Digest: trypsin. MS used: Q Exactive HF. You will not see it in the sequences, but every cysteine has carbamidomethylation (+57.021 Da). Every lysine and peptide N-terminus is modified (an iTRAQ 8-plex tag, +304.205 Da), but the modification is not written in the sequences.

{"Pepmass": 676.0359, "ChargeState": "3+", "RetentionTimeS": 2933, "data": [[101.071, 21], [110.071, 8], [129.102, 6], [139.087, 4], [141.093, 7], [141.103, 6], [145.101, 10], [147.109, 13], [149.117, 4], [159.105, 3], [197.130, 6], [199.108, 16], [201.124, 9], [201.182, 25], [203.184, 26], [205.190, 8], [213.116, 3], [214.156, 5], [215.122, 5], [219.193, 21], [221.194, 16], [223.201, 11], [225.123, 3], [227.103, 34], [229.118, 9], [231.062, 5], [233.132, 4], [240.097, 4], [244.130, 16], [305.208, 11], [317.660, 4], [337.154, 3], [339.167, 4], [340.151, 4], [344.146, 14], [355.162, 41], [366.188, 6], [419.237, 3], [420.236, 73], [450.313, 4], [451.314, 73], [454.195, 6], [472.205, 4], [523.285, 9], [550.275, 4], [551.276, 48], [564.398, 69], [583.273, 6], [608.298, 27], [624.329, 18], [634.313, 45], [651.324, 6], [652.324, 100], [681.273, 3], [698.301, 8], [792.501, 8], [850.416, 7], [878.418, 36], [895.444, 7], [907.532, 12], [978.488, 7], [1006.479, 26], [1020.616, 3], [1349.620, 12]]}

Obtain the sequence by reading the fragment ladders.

Precursor m/z 676.0359, charge 3+, neutral mass 2025.086 Da.

Stepping through the y ions from the C-terminus, beginning from water plus a proton (19.018):
y1 451.314: +432.296 = K(+304.21)
y2 564.398: +113.084 = L/I
y4 792.501: +228.103 = a gap that could be D + L/I, or E + V, or M + P, or N + N
y5 907.532: +115.031 = D
y6 1020.616: +113.084 = L/I
Step from the final y ion to the whole peptide (MH+): 1005.48 = an unread stretch

Reading the b ions from the N-terminus, with a proton (1.007) as the start:
b1 420.236: +419.229 = D with the terminal +304.21
b2 551.276: +131.040 = M
b3 652.324: +101.048 = T
b5 878.418: +226.094 = a gap that could be E + P
b6 1006.479: +128.061 = Q
b ion 1349.620: +343.141 = an unread stretch
Delta mass, final b ion to full peptide (MH+ minus water): 658.46 = an unread stretch

Across the two ladders, b 1349.620 to the complement of y 792.501: 115.02 = D
Across the two ladders, b 1349.620 to the complement of y 564.398: 113.08 = L/I

What the steps support is DMT<226.094>QLDDLLK; they leave the rest open. Any L could be I.

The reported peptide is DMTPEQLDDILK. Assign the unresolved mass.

226.094 Da is PE, whose residues add up to 226.095.
Peptide mass: 2025.091 Da (calculated).

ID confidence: 99%
Labelled peaks: 451.314 y1, 564.398 y2, 792.501 y4, 907.532 y5, 1020.616 y6, 420.236 b1, 551.276 b2, 652.324 b3, 878.418 b5, 1006.479 b6, 1349.620 b9, 634.313 b3-H2O, 523.285 a2, 624.329 a3, 850.416 a5, 199.108 int TP, 201.124 int LD-CO, 229.118 int LD, 231.062 int DD, 101.071 imm Q, 305.208 tag ion